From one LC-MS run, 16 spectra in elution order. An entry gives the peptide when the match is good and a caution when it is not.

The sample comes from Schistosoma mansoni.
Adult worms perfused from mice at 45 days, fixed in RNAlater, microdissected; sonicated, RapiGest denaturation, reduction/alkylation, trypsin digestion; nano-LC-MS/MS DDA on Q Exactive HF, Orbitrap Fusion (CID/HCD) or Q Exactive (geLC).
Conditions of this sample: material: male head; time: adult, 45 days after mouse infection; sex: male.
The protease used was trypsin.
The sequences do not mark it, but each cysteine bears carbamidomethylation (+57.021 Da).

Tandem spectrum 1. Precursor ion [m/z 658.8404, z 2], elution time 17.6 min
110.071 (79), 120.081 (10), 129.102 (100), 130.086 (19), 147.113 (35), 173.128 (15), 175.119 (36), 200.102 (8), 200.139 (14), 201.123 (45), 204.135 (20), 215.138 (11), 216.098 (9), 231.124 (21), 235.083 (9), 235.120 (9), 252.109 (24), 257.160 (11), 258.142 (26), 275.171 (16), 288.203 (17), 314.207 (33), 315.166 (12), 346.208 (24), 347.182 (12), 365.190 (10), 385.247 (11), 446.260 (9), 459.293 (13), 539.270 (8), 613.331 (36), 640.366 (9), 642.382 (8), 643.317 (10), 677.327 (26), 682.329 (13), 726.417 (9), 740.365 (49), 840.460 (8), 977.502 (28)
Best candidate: FKHNLPASAM(+15.99)GK
How sure: 90%
Calculated monoisotopic mass: 1315.6707 Da
Fragment matches:
ion	m/z
y1	147.113
y2	204.135
y7	677.327
b5	640.366
y1-H2O	129.102
y1-NH3	130.086
y7-CH4SO	613.331
y8-CH4SO	726.417
y9-CH4SO	840.460
HNL internal	365.190
imm(H)	110.071
imm(F)	120.081

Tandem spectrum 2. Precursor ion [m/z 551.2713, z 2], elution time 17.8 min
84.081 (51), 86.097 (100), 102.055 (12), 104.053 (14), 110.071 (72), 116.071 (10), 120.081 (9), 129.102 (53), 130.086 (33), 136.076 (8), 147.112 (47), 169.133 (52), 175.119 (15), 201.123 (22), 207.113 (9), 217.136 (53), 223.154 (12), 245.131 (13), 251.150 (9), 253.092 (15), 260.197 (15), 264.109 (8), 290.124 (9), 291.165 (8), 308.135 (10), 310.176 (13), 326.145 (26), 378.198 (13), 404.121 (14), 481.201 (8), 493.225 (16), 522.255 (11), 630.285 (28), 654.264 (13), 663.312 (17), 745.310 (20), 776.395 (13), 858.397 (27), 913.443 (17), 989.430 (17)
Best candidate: STHICNELK
How sure: 99%
Calculated monoisotopic mass: 1100.5284 Da
Fragment matches:
ion	m/z
y1	147.112
y2	260.197
y5	663.312
y6	776.395
b3	326.145
y1-H2O	129.102
y1-NH3	130.086
b3-H2O	308.135
CNE internal	404.121
imm(K-NH3)	84.081
imm(L/I)	86.097
imm(E)	102.055
imm(H)	110.071

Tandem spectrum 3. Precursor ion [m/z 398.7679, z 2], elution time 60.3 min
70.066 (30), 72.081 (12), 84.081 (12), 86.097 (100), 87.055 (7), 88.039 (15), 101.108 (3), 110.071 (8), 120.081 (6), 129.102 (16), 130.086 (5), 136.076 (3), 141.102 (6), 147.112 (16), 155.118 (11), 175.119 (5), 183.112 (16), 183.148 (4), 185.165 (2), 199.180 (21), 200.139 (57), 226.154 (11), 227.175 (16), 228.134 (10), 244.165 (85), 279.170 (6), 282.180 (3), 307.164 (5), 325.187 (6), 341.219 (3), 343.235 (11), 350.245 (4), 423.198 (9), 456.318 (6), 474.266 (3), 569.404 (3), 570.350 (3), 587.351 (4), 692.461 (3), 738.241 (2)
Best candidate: NLIIVPK
How sure: 99%
Calculated monoisotopic mass: 795.5218 Da
Fragment matches:
ion	m/z
y1	147.112
y2	244.165
y3	343.235
y4	456.318
y5	569.404
b2	228.134
b3	341.219
y1-H2O	129.102
y1-NH3	130.086
y2-H2O	226.154
a1	87.055
a2	200.139
LI-CO internal	199.180
LI internal	227.175
imm(P)	70.066
imm(V)	72.081
imm(K-NH3)	84.081
imm(L/I)	86.097
imm(K)	101.108

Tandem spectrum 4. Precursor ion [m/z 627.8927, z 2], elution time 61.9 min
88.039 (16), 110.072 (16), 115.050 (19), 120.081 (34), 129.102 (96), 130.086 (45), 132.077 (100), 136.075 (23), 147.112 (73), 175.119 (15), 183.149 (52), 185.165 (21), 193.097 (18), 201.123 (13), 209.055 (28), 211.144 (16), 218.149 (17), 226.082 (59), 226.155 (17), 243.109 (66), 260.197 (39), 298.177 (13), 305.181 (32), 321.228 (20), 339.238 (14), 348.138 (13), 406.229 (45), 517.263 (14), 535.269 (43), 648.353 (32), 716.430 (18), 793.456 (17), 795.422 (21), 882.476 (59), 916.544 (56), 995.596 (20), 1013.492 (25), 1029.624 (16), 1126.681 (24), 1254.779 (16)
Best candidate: KPISLGNTAILK
How sure: 99%
Calculated monoisotopic mass: 1253.7707 Da
Fragment matches:
ion	m/z
y1	147.112
y2	260.197
y7	716.430
y9	916.544
y10	1029.624
y11	1126.681
b2	226.155
b3	339.238
b10	995.596
y1-H2O	129.102
y1-NH3	130.086
b3-H2O	321.228
b8-H2O	793.456
parent	1254.779
PIS internal	298.177
Another precursor seems to contribute: NQMSFIETSAK, 2+, precursor 628.30. Ions: y2 218.149, b2 243.109, y3 305.181, y4 406.229, y5 535.269, y6 648.353, y7 795.422, y9 1013.492

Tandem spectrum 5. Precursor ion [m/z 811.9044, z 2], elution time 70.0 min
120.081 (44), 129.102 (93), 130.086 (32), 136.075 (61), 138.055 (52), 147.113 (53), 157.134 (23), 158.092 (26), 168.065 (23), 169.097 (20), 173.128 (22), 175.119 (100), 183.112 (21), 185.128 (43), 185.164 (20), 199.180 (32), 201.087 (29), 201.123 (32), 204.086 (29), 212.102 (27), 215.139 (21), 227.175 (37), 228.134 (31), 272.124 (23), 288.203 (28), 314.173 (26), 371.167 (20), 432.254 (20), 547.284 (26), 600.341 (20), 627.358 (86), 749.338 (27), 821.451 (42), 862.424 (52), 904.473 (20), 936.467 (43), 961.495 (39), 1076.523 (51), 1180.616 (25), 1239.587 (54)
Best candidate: VSISNWDGHPNQLR
How sure: 90%
Calculated monoisotopic mass: 1621.7961 Da
Fragment matches:
ion	m/z
y1	175.119
y2	288.203
y5	627.358
y8	936.467
y1-NH3	158.092
b2-H2O	169.097

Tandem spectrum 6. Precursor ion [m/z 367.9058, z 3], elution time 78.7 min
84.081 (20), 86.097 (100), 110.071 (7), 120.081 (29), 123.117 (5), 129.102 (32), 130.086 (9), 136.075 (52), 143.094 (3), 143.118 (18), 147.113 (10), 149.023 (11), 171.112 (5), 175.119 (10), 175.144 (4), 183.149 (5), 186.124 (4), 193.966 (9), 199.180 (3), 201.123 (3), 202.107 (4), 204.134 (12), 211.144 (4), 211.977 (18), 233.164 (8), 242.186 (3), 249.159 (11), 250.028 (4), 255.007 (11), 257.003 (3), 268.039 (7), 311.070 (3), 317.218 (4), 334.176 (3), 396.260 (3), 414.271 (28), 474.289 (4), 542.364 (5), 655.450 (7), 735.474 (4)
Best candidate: LYGILKPLGK
How sure: 98%
Calculated monoisotopic mass: 1100.6958 Da
Fragment matches:
ion	m/z
y1	147.113
y2	204.134
y3	317.218
y4	414.271
y5	542.364
y6	655.450
b3	334.176
y1-H2O	129.102
y1-NH3	130.086
y2-H2O	186.124
y4-H2O	396.260
a2	249.159
GI-CO internal	143.118
GI internal	171.112
PL-CO internal	183.149
PL internal	211.144
LK internal	242.186
imm(K-NH3)	84.081
imm(L/I)	86.097
imm(Y)	136.075

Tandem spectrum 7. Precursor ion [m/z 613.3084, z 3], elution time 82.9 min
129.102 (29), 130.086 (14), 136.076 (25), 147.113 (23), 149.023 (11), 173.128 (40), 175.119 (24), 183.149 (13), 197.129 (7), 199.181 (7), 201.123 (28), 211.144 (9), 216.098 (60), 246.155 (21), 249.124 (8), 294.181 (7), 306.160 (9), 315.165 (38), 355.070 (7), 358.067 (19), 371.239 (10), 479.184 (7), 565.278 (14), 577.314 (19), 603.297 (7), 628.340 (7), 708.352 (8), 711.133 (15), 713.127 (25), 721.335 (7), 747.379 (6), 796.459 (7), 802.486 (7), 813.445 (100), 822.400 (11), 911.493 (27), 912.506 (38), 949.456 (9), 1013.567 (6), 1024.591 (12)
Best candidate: not identified

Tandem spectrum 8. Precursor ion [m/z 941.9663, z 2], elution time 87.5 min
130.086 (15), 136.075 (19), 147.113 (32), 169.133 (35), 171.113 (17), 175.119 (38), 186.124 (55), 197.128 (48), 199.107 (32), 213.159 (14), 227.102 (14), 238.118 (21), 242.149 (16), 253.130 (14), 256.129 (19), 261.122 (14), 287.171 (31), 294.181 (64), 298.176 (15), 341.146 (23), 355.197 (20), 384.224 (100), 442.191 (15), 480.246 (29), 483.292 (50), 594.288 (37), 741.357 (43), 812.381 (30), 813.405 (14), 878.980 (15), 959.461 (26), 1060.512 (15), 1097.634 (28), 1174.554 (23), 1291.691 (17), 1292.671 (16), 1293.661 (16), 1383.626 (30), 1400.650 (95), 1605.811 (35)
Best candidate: VPTGKPENTFAFNGEFK
How sure: 99%
Calculated monoisotopic mass: 1881.9261 Da
Fragment matches:
ion	m/z
y1	147.113
y2	294.181
y4	480.246
y5	594.288
y6	741.357
y8	959.461
y9	1060.512
y10	1174.554
y12	1400.650
b2	197.128
b3	298.176
b4	355.197
b5	483.292
y1-NH3	130.086
y12-NH3	1383.626
a2	169.133
PT-CO internal	171.113
GK internal	186.124
PT internal	199.107
PE internal	227.102
PTG-H2O internal	238.118
PTG internal	256.129
TGK internal	287.171
PEN internal	341.146
PTGK internal	384.224
PENT internal	442.191

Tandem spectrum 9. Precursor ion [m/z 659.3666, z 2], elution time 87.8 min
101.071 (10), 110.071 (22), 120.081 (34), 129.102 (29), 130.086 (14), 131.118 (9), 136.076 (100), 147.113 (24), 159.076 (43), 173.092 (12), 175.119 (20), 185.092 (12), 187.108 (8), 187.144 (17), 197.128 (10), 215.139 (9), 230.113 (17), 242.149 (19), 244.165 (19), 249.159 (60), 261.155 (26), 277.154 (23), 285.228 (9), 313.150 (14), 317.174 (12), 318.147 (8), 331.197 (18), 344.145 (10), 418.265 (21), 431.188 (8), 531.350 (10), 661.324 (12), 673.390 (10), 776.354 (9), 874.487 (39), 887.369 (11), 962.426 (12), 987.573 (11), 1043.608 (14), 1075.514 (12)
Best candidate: TGIVSIISASQNK
How sure: 60%
Fragment matches:
ion	m/z
y1	147.113
y2	261.155
b2	159.076
y1-H2O	129.102
y1-NH3	130.086
a3	244.165
imm(Q)	101.071

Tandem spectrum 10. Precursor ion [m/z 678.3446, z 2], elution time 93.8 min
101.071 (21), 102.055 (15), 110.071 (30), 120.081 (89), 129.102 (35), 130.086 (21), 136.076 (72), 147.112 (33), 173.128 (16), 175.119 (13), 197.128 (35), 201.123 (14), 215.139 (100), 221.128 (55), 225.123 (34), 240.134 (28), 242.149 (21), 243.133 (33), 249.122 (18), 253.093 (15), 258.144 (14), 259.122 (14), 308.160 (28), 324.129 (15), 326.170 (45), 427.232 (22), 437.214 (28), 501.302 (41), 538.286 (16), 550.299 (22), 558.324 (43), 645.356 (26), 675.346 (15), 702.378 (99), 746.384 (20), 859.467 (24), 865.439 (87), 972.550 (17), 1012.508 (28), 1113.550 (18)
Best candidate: ELTFYGSGPGSLK
How sure: 99%
Calculated monoisotopic mass: 1354.6769 Da
Fragment matches:
ion	m/z
y1	147.112
y5	501.302
y6	558.324
y7	645.356
y8	702.378
y9	865.439
y10	1012.508
y11	1113.550
b2	243.133
y1-H2O	129.102
y1-NH3	130.086
b2-H2O	225.123
b3-H2O	326.170
a1	102.055
a2	215.139
SL-CO internal	173.128
SL internal	201.123
TF-CO internal	221.128
GSL-H2O internal	240.134
TF internal	249.122
GSL internal	258.144
imm(F)	120.081
imm(Y)	136.076

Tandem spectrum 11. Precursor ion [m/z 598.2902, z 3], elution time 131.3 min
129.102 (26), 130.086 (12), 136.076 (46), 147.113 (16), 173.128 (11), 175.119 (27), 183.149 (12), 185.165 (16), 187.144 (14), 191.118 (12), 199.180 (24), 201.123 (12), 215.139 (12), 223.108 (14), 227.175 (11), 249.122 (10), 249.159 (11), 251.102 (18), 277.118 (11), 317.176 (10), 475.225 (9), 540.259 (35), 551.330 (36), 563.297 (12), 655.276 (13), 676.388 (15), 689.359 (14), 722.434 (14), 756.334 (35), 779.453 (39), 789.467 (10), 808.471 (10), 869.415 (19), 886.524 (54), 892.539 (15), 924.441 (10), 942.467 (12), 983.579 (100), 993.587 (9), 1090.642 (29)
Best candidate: KFNNCFLITDSMFR
How sure: 90%
Calculated monoisotopic mass: 1791.8436 Da
Fragment matches:
ion	m/z
y1	175.119
y4	540.259
y6	756.334
y7	869.415
b7	924.441

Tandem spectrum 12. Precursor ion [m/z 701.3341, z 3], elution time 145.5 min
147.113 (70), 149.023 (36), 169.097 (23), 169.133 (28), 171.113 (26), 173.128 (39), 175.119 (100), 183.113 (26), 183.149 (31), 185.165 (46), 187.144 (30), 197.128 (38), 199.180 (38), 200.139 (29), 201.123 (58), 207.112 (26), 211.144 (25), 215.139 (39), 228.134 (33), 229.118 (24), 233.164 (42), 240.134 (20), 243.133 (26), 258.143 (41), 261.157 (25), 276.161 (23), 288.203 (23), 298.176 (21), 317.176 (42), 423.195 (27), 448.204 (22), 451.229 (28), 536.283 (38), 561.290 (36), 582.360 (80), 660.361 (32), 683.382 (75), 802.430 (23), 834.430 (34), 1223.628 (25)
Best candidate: DGLHILDSSENFNVLGDEK
How sure: 90%
Calculated monoisotopic mass: 2100.9964 Da
Fragment matches:
ion	m/z
y1	147.113
y4	448.204
y5	561.290
y6	660.361
b4	423.195
b5	536.283
a3	258.143

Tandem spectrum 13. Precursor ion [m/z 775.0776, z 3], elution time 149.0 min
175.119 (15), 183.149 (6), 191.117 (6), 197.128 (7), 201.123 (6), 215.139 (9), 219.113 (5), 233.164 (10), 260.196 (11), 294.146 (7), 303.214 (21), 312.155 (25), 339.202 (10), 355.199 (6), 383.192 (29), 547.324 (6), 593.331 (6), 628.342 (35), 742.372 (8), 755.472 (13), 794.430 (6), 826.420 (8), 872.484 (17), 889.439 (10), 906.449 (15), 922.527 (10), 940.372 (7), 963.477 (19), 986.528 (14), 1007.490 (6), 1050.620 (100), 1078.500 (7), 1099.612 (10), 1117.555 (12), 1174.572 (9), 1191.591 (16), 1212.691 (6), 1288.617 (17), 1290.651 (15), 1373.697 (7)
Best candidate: FIDLREDLDGNIKYEELIK
How sure: 90%
Calculated monoisotopic mass: 2322.2107 Da
Fragment matches:
ion	m/z
y2	260.196
y6	794.430
y7	922.527
b7	889.439
b9	1117.555
b10	1174.572
b11	1288.617
b5-NH3	628.342
a2	233.164

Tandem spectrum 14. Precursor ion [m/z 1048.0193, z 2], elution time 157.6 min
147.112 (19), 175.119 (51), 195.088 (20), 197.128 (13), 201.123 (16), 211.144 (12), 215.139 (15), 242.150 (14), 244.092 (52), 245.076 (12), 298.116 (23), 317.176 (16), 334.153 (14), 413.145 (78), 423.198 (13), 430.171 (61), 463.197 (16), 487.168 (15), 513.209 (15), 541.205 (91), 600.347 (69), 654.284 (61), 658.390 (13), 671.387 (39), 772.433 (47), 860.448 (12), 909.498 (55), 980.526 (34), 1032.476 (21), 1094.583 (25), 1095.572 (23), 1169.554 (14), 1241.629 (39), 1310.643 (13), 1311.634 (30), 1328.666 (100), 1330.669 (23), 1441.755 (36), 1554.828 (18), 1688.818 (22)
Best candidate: (-17.03)-QWDQLISFNAHTAPATGVR
How sure: 99%
Calculated monoisotopic mass: 2094.0283 Da
Fragment matches:
ion	m/z
y1	175.119
y6	600.347
y7	671.387
y8	772.433
y9	909.498
y10	980.526
y11	1094.583
y12	1241.629
y13	1328.666
y14	1441.755
y15	1554.828
b2	298.116
b3	413.145
b4	541.205
b5	654.284
y13-H2O	1310.643
y13-NH3	1311.634
a4	513.209
IS internal	201.123
QL internal	242.150
DQ internal	244.092
WDQ internal	430.171

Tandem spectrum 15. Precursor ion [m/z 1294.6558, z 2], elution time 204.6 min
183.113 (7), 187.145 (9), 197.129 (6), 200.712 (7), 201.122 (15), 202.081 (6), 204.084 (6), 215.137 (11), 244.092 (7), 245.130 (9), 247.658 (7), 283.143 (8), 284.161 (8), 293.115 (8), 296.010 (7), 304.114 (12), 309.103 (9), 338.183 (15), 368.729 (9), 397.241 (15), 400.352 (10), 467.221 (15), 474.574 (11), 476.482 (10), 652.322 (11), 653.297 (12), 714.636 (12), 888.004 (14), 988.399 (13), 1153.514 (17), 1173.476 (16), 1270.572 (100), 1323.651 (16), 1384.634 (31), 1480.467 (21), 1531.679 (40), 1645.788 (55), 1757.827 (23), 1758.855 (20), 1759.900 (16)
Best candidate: TLSLTSDILLFNPANYTAWEYR
How sure: 90%
Calculated monoisotopic mass: 2587.2959 Da
Fragment matches:
ion	m/z
y2	338.183
y3	467.221
y4	653.297
y10	1270.572
y12	1531.679
y14	1757.827
b2	215.137
b2-H2O	197.129
b3-H2O	284.161
b4-H2O	397.241
a2	187.145
LS-H2O internal	183.113
LS internal	201.122
TSD internal	304.114

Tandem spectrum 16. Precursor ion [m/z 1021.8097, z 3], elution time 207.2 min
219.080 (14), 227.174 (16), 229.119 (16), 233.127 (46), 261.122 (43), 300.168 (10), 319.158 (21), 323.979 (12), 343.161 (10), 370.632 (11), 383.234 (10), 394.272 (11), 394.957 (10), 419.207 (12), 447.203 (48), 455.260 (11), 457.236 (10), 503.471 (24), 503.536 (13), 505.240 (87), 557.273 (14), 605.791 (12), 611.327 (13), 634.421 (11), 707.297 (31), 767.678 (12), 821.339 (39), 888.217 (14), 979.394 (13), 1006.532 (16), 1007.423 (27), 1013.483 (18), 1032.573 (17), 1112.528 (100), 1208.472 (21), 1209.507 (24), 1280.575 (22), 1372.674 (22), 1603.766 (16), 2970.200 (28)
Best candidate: LLGWGEENNVPYWLIANSWNSDWGDK
How sure: 90%
Calculated monoisotopic mass: 3062.4199 Da
Fragment matches:
ion	m/z
y3	319.158
y4	505.240
y6	707.297
y7	821.339
y8	1007.423
b2	227.174
b9	1013.483
b10	1112.528
b12	1372.674
PYW internal	447.203